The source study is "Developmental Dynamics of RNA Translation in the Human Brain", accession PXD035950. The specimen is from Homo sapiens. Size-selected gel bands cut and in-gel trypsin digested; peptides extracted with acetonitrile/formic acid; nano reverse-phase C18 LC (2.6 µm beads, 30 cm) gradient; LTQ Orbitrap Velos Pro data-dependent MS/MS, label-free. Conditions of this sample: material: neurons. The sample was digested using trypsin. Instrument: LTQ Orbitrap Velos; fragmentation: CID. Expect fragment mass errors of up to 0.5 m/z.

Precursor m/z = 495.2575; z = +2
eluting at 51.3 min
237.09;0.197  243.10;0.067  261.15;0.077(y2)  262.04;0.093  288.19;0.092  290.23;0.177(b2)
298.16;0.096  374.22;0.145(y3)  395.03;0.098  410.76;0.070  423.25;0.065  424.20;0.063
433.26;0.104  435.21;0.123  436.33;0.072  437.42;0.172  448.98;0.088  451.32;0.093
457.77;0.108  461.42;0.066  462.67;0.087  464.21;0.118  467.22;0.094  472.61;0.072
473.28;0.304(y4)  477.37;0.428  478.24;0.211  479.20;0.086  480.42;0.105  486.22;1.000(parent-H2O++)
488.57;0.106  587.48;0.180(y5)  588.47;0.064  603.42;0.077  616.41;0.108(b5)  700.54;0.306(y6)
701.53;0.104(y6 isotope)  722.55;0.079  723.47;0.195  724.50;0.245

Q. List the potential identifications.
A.
* DC[+71.0371]LNVLNK, almost certain